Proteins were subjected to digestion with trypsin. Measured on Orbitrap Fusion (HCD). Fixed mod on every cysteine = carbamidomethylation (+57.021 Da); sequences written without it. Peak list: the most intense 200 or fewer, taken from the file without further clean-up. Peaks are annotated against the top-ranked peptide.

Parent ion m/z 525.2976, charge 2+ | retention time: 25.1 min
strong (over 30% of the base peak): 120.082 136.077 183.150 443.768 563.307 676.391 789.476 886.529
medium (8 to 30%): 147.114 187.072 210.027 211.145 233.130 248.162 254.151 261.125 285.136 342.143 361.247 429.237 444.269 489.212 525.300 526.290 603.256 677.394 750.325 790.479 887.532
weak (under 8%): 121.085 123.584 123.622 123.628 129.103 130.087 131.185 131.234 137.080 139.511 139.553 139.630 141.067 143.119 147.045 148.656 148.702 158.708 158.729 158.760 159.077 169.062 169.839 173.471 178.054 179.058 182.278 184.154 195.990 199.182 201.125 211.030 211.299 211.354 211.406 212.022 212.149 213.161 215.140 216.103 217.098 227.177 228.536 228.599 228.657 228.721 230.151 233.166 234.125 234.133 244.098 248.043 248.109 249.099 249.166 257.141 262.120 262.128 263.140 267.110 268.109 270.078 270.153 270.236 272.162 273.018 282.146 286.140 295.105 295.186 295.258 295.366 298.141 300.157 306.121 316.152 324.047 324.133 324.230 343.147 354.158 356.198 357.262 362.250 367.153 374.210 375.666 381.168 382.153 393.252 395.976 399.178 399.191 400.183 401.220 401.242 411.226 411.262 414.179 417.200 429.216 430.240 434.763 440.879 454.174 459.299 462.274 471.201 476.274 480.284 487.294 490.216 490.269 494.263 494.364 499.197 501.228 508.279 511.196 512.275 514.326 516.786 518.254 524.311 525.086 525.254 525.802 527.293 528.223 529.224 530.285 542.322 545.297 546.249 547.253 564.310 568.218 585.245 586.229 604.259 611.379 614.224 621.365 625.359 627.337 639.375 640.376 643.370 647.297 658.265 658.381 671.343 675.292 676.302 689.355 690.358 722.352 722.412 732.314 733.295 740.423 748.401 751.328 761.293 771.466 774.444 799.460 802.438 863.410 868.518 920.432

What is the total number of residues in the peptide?
It contains 9 residues.

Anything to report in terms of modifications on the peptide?
No reportable modification.

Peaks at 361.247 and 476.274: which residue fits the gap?
Difference 115.027, in line with aspartate (D) (residue mass 115.027).

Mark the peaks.
y(1) +K: 147.114
y(2) +T: 248.162
y(3) +I: 361.247
y(4) +D: 476.274
y(5) +S: 563.307
y(6) +L: 676.391
y(7) +L: 789.476
y(8) +P: 886.529
y(8)^2+: 443.768
b(2) +YP: 261.125
b(3) +L: 374.210
b(4) +L: 487.294
b(6) +SD: 689.355
b(7) +I: 802.438
y(1)-H2O: 129.103
y(1)-NH3: 130.087
y(2)-H2O: 230.151
y(5)-H2O: 545.297
y(6)-H2O: 658.381
y(7)-H2O: 771.466
y(8)-H2O: 868.518
y(8)-H2O^2+: 434.763
b(3)-H2O: 356.198
b(6)-H2O: 671.343
a(2): 233.130
a(4): 459.299
a(7): 774.444
parent-NH3^2+: 516.786
parent^2+: 525.300
internal-PL-CO: 183.150
internal-LL-CO: 199.182
internal-LS: 201.125
internal-PL: 211.145
internal-IT: 215.140
internal-LL: 227.177
internal-LSD-H2O: 298.141
internal-LSD: 316.152
internal-PLL: 324.230
internal-PLLS: 411.262
internal-SDIT: 417.200
internal-LLSD: 429.237
internal-PLLSD: 526.290
internal-PLLSDI: 639.375
immonium Y: 136.077
immonium Y iso1: 137.080
internal-PL-CO iso1: 184.154
a(2) iso1: 234.133
y(2) iso1: 249.166
b(2) iso1: 262.128
y(3) iso1: 362.250
internal-LLSD iso1: 430.240
y(8)^2+ iso1: 444.269
parent^2+ iso1: 525.802
internal-PLLSD iso1: 527.293
y(5) iso1: 564.310
internal-PLLSDI iso1: 640.376
y(6) iso1: 677.394
b(6) iso1: 690.358
y(7) iso1: 790.479
y(8) iso1: 887.532

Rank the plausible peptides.
YPLLSDITK (prob. 99%)

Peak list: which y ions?
y1, y2, y3, y4, y5, y6, y7 and y8.

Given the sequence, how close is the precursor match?
Error in ppm: +0.2 (calculated m/z 525.2975).

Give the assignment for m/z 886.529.
The annotation at m/z 886.529 is y(8), which stands for the last 8 residues (PLLSDITK), charge 1+.